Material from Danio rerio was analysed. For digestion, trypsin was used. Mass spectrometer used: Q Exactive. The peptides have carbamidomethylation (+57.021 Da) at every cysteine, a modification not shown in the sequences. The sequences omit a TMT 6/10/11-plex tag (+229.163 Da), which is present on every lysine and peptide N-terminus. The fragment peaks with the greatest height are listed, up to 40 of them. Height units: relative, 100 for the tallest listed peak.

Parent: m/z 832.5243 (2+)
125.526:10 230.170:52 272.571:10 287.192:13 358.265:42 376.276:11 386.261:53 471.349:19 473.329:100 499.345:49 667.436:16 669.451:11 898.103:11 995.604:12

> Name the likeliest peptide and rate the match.
GVLPAVTGAPVPK
Probability: 99%

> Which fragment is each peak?
376.276,y1 +K
473.329,y2 +P
669.451,y4 +PV
287.192,b1 +G
386.261,b2 +V
499.345,b3 +L
667.436,b5 +PA
995.604,b9
358.265,a2
471.349,a3
230.170,tag ion

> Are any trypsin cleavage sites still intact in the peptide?
Zero.

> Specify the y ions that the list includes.
y1, y2 and y4.